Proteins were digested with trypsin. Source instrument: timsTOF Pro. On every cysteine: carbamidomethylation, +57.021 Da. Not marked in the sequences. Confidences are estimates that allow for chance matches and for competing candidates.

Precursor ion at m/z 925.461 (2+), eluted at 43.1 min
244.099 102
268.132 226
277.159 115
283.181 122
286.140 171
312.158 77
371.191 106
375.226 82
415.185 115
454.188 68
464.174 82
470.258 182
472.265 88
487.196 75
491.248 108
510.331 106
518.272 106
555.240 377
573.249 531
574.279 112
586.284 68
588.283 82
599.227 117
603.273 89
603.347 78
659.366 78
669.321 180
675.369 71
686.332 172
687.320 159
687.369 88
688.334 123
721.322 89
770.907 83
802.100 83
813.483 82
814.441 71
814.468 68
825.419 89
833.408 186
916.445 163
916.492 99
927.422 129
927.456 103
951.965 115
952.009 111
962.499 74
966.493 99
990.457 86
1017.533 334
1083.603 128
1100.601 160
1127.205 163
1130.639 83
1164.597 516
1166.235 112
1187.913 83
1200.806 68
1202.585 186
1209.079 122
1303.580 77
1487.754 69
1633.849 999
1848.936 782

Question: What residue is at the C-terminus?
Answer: Lysine, i.e. K.

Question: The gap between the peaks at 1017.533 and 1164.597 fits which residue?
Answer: Delta = 147.064; match: phenylalanine (F) (residue mass 147.068).

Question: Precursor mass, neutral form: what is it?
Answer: Result 1848.907 Da; calc: (m/z − 1.00728) × 2.

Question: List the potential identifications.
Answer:
1) TDPTSAIFGM(ox)PILDVEK, probability 0.99

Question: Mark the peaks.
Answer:
- 1633.849: y(15)
- 573.249: b(6)
- 1164.597: y(10)
- 555.240: b(6)-H2O
- 1017.533: y(9)
- 833.408: b(8)
- 686.332: b(7)
- 286.140: a(3)
- 916.445: precursor-H2O++
- 1100.601: y(10)-CH4SO
- 415.185: b(4)
- 574.279: y(10)-NH3++
- 375.226: y(3)
- 813.483: y(7)
- 603.347: y(5)